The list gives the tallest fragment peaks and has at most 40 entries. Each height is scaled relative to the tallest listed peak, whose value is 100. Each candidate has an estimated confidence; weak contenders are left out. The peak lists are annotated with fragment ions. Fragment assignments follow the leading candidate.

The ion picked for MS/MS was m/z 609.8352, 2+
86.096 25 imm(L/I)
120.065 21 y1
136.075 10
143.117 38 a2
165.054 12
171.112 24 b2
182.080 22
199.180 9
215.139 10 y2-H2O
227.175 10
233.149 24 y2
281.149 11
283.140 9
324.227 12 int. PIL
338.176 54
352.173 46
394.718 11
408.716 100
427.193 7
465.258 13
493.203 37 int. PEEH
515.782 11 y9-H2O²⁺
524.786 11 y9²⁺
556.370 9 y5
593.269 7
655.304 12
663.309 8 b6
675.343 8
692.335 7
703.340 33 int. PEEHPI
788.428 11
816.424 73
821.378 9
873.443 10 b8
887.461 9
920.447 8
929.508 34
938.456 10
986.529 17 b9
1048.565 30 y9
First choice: VAPEEHPILLT [90%]
Mods: none
Elemental formula: C56H91N13O17
Monoisotopic mass: 1217.6656 Da
Precursor error: -8.0 ppm
Share of listed intensity explained: 39%
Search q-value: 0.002
Specificity: one end was not made by the enzyme

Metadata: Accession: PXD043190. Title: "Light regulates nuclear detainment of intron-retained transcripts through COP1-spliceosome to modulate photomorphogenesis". The sample was prepared from Arabidopsis thaliana. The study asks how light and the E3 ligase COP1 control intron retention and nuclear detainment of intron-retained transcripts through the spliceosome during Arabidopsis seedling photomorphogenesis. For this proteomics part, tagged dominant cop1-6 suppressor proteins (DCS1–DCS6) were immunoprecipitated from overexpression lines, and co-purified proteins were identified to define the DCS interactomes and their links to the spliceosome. Recorded for this sample: genotype: DCS2 overexpression (YFP tag); treatment: immunoprecipitation bait DCS2 (YFP tag). The proteins underwent trypsin digestion. Mass spectrometer Orbitrap Fusion, fragmentation HCD.